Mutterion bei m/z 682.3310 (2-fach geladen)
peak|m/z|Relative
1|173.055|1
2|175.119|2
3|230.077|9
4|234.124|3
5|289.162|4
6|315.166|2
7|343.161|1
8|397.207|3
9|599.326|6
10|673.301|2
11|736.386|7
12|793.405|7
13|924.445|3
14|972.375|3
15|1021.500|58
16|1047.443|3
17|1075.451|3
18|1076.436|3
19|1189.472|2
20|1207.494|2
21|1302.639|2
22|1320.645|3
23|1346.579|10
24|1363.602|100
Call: [Carbamyl]-EGLPMGHGGAAAPR (prob. 85%) / none of these (prob. 15%)
Elemental formula: C56H90N20O18S
Theoretical neutral mass: 1362.6463 Da
Error: +0.9 ppm
Matched intensity: 41%
Cleavages seen: 8 of 13
Protein match: Microtubule-associated protein RP/EB family member 1 isoform X2 (LOC113495065, A0A7E5VMD4)
Protein positions: 131-144
Organism: Trichoplusia ni
Precursor neutral mass: 1362.647 Da
Fragment assignments: 173.055 -> b1, 175.119 -> y1, 230.077 -> b2, 315.166 -> a3, 343.161 -> b3, 397.207 -> y9 2+, 599.326 -> y7, 736.386 -> y8, 793.405 -> y9, 924.445 -> y10, 1021.500 -> y11

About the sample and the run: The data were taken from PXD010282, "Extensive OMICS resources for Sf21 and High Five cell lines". Organisms in this study: Spodoptera frugiperda and Trichoplusia ni. Recorded for this sample: strain: High Five; material: cells; extract: tryptic peptides, high pH reversed-phase prefractionated; method: MaxQuant Andromeda peak list, HCD FTMS. Digested with trypsin. The peak lists were processed by MaxQuant, which moves fragments of known charge to their 1+ m/z.